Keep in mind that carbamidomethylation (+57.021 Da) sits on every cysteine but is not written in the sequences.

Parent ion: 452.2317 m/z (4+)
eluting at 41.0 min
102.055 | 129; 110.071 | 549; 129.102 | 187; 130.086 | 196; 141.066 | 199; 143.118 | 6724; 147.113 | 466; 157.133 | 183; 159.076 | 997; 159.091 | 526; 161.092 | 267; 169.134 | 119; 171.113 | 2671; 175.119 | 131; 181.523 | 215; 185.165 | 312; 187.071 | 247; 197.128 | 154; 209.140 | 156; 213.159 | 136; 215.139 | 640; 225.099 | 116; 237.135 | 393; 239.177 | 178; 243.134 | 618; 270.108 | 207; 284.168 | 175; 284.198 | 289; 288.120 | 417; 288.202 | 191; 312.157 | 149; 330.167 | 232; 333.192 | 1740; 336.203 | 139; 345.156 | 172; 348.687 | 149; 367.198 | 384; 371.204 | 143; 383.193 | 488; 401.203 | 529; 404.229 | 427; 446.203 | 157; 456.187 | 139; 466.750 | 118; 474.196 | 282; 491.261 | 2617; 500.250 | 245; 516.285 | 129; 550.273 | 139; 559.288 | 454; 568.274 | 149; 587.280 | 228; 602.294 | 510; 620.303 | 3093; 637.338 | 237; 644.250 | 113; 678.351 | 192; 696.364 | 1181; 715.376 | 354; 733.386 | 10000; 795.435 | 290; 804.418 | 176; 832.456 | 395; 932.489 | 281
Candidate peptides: {"DATSSAEIVHVPVESHK": "90%"}
Elemental formula: C77H124N22O28
Error: +1.2 ppm
Cleavages seen: 10 of 16
Order not fixed by the main ion series: D1-A2, S4-I8, P12-V13
Explained peaks: 147.113 is y1, 284.168 is y2, 371.204 is y3, 500.250 is y4, 696.364 is y6, 348.687 is y6²⁺, 795.435 is y7, 932.489 is y8, 466.750 is y8²⁺, 516.285 is y9²⁺, 187.071 is b2, 288.120 is b3, 129.102 is y1-H2O, 130.086 is y1-NH3, 678.351 is y6-H2O, 270.108 is b3-H2O, 644.250 is b7-H2O, 159.076 is a2, 102.055 is imm E, 110.071 is imm H
Probable co-eluting peptide: AVLESAWK, charge 2, m/z 452.25; its peaks: 171.113 is b2, 284.198 is b3, 333.192 is y2, 404.229 is y3, 491.261 is y4, 620.303 is y5, 733.386 is y6, 832.456 is y7

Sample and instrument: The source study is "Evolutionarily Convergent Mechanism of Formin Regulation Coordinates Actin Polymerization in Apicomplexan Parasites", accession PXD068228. The biological material was derived from Toxoplasma gondii ME49. Sample details: strain: ME49; extract: in-gel tryptic digest. Protease used: trypsin. Instrument of acquisition: Orbitrap Eclipse.